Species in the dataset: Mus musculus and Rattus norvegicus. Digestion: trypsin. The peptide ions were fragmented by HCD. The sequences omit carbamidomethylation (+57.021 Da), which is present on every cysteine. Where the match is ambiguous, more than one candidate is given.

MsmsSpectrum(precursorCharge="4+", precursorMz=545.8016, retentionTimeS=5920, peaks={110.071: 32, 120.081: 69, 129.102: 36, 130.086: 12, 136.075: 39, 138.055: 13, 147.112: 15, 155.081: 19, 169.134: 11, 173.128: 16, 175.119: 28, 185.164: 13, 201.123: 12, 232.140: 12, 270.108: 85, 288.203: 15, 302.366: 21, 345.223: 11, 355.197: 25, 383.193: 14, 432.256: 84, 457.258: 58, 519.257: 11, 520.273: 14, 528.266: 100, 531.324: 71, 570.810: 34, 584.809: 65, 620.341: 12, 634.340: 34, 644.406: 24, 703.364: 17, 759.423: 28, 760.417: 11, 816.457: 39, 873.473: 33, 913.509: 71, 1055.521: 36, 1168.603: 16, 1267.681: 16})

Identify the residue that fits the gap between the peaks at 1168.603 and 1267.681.
The step is 99.078; valine (V) has residue mass 99.068 and matches it.

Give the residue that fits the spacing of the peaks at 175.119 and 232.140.
The separation is 57.021, consistent with glycine (G) at residue mass 57.021.

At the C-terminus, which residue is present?
Arginine (R)

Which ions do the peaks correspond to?
m/z 155.081: internal PG
m/z 173.128: internal SI-CO
m/z 175.119: y1
m/z 201.123: internal SI
m/z 232.140: y2
m/z 270.108: internal PGD
m/z 345.223: y3
m/z 355.197: internal PVAS
m/z 383.193: internal PGDI
m/z 432.256: y4
m/z 457.258: y9^2
m/z 519.257: b9-H2O^2
m/z 528.266: b9^2
m/z 531.324: y5
m/z 584.809: b10^2
m/z 634.340: b11^2
m/z 644.406: y6
m/z 816.457: y8
m/z 913.509: y9
m/z 1055.521: b9
m/z 1168.603: b10
m/z 1267.681: b11

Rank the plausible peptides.
KWRPVASDDIVPGDIVSIGR (prob. 0.99)

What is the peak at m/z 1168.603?
m/z 1168.603 is assigned as b10, that is, the first 10 residues (KWRPVASDDI), charge 1+.

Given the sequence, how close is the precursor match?
A theoretical m/z of 545.8010 puts the error at +1.1 ppm.